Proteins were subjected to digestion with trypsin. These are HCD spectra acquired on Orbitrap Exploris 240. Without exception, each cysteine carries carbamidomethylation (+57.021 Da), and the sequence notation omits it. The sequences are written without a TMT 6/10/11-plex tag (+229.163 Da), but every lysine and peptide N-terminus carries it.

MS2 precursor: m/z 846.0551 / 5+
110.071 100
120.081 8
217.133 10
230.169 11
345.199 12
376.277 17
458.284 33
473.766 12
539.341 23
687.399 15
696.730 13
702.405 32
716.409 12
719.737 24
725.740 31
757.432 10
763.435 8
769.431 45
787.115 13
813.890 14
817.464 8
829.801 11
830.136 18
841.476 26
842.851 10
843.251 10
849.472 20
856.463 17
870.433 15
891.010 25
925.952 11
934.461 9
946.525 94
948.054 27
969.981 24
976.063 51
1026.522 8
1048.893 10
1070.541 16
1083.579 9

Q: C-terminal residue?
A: Lysine (K)

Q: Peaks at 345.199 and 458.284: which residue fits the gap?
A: The gap amounts to 113.085; the matching residue is leucine or isoleucine (L/I) at residue mass 113.084.

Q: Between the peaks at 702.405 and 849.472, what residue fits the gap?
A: With a residue mass of 147.068, phenylalanine (F) matches the gap of 147.067.

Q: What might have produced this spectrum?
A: DIPVDSPELKEVLGHSIAQLNAENDHPFYYK (0.99)

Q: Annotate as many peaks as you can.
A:
376.277,y(1)
539.341,y(2)
702.405,y(3)
849.472,y(4)
946.525,y(5)
473.766,y(5)^2
1083.579,y(6)
813.890,y(11)^2
870.433,y(12)^2
934.461,y(13)^2
969.981,y(14)^2
1026.522,y(15)^2
1048.893,y(23)^3
345.199,b(1)
458.284,b(2)
769.431,b(5)
856.463,b(6)
841.476,b(11)^2
891.010,b(12)^2
976.063,b(14)^2
696.730,b(15)^3
725.740,b(16)^3
763.435,b(17)^3
787.115,b(18)^3
829.801,b(19)^3
925.952,y(13)-NH3^2
110.071,Imm-H
120.081,Imm-F
230.169,cleaved tag
830.136,b(19)^3 13C

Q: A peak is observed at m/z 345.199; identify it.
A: The m/z 345.199 peak is b(1), meaning the first residue (D), charge 1+.